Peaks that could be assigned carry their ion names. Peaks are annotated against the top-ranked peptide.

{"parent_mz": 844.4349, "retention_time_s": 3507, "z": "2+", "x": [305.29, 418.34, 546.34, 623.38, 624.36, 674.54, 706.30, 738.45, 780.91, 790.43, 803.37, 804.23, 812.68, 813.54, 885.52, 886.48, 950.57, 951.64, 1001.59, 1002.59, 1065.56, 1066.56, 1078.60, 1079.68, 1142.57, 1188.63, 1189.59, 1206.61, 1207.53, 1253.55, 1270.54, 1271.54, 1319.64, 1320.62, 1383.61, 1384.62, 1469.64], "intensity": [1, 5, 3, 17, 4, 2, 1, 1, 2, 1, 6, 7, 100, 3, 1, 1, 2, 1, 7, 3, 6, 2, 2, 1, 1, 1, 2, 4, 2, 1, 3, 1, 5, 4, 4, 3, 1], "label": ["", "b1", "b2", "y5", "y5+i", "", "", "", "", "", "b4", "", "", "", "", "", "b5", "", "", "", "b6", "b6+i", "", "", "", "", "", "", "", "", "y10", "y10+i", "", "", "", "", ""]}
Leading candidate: [iTRAQ8plex]-LQQEM[Oxidation]DSLTFR (99%)
Mods: an iTRAQ 8-plex tag on the N-terminus and oxidation on M5; Theoretical neutral mass: 1686.8554 Da; Precursor error: -0.1 ppm; Bond coverage: 5 of 10; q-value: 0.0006; Measured neutral mass: 1686.855 Da; Stretches of unproven order: Q3-E4, S7-R11

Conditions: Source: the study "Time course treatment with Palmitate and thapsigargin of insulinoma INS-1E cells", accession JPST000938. The sample comes from Rattus rattus. Sample details: material: INS-1E insulinoma cells; strain: INS-1E. Protease: trypsin. Measured on LTQ Orbitrap Velos (CID). Fragment masses are of low resolution, good to about 0.5 m/z.